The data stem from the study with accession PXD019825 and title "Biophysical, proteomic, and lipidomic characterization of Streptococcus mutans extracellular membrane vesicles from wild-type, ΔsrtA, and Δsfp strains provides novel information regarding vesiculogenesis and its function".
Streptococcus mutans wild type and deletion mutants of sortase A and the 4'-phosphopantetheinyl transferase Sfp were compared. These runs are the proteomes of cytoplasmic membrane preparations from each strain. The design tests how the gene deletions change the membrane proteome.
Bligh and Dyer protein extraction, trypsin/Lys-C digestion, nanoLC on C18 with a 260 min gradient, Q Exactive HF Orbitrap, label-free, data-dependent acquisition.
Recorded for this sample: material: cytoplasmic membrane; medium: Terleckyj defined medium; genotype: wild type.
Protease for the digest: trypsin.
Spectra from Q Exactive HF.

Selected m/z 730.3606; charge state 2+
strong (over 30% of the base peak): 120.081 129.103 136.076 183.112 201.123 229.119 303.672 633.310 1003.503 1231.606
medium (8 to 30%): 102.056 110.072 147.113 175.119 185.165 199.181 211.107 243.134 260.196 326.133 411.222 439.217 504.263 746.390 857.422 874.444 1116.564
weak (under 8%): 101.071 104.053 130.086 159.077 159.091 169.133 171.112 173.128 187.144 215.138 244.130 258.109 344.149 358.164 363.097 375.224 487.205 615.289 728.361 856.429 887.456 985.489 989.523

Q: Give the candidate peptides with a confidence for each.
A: EVDLEQLEEDLK
Match confidence: secure

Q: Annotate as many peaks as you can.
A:
- 101.071: imm. Q
- 102.056: a1
- 129.103: y1-H2O
- 130.086: y1-NH3
- 147.113: y1
- 201.123: a2
- 211.107: b2-H2O
- 215.138: internal LE-CO
- 229.119: b2
- 243.134: internal LE
- 258.109: internal EQ
- 260.196: y2
- 326.133: b3-H2O
- 344.149: b3
- 358.164: internal DLE
- 375.224: y3
- 439.217: b4-H2O
- 487.205: internal LEED
- 504.263: y4
- 615.289: y5-H2O
- 633.310: y5
- 746.390: y6
- 856.429: y7-H2O
- 857.422: y7-NH3
- 874.444: y7
- 985.489: y8-H2O
- 1003.503: y8
- 1116.564: y9
- 1231.606: y10

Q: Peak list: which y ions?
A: y1, y2, y3, y4, y5, y6, y7, y8, y9 and y10.